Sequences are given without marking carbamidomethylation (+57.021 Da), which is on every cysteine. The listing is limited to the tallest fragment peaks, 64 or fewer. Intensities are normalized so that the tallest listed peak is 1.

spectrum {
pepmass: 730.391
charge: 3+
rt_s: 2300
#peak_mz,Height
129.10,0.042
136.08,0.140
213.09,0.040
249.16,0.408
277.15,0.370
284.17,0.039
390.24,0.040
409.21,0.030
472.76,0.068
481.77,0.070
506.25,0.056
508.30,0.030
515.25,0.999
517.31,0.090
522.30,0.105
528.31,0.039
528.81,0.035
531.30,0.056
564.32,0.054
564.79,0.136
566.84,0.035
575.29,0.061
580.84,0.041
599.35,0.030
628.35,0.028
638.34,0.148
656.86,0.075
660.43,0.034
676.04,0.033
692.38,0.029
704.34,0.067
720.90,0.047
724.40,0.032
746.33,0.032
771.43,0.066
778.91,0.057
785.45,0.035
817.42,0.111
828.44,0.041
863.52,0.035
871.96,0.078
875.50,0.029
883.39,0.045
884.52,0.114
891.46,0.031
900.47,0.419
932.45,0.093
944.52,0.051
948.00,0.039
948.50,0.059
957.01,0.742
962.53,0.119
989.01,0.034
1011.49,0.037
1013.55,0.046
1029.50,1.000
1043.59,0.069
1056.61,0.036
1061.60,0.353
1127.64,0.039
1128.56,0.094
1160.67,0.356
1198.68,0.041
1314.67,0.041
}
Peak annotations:
y2	284.17
y4	575.29
y5	704.34
y6	817.42
y6^2	409.21
y7	932.45
y8	1029.50
y8^2	515.25
y9	1128.56
y9^2	564.79
y11	1314.67
y13^2	778.91
y14^2	828.44
y15^2	871.96
y16^2	900.47
y17^2	957.01
y17^3	638.34
y18^2	1013.55
y18^3	676.04
b2	277.15
b3	390.24
b8	875.50
b9	962.53
b9^2	481.77
b10	1061.60
b10^2	531.30
b11	1160.67
b11^2	580.84
y1-18	129.10
y8-18	1011.49
y8-18^2	506.25
y16-18^2	891.46
y17-18^2	948.00
y17-17^2	948.50
b9-18	944.52
b9-18^2	472.76
b10-18	1043.59
b10-18^2	522.30
a2	249.16
int. PD	213.09
int. PDLEYQ	746.33
Y immonium	136.08
Best hit: YLLGSVNKSVVPDLEYQHK
Confidence in the match: 99%
Calculated mass: 2188.1528 Da
Explained intensity: 87%
Bonds covered: 15 of 18
Precursor neutral mass: 2188.151 Da
Order taken from the database: N7-K8, Y16-Q17, H18-K19

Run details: Experimental condition: run type: standard. Fragmentation type: HCD. Material: synthetic peptides.